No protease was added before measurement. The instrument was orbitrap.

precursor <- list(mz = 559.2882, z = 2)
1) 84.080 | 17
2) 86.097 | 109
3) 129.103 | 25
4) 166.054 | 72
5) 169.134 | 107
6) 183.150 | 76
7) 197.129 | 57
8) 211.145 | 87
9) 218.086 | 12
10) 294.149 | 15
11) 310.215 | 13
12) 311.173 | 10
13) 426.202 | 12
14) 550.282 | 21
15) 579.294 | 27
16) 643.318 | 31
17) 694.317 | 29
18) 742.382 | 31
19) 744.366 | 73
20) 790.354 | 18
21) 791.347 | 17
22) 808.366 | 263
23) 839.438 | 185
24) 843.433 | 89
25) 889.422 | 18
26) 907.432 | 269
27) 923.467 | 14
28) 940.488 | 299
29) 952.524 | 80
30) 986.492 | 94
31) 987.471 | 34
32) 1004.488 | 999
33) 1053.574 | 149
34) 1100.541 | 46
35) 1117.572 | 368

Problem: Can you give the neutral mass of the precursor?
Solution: The m/z less the proton mass (1.00728), all multiplied by 2, is 1116.562 Da.

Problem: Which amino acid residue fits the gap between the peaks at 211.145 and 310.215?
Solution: A gap of 99.070 fits valine (V), residue mass 99.068.

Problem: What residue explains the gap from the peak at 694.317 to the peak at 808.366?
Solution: It works out to 114.049, which fits asparagine (N) (residue mass 114.043).

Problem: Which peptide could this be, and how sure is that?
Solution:
- LPVNDREKM[Oxidation] (very high, 99%)

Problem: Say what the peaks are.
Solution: {"84.080": "imm(K-NH3)", "86.097": "imm(L/I)", "166.054": "y1", "169.134": "int(PV-CO)", "183.150": "a2", "197.129": "int(PV)", "211.145": "b2", "294.149": "y2", "310.215": "b3", "311.173": "int(PVN)", "426.202": "int(PVND)", "550.282": "precursor-H2O^2", "579.294": "y4", "694.317": "y5", "744.366": "y6-CH4SO", "790.354": "y6-H2O", "808.366": "y6", "843.433": "y7-CH4SO", "889.422": "y7-H2O", "907.432": "y7", "940.488": "y8-CH4SO", "952.524": "b8", "1004.488": "y8", "1117.572": "precursor"}

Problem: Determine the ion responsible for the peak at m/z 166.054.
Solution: The peak at m/z 166.054 is the ion y1, which here means the last residue (M), charge 1+.

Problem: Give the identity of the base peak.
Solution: Ion: y8. m/z: 1004.488. Corresponds to the last 8 residues (PVNDREKM), charge 1+.

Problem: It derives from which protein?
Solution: Phospholipase A1 member A (PLA1A, Q53H76), residues 424 to 432.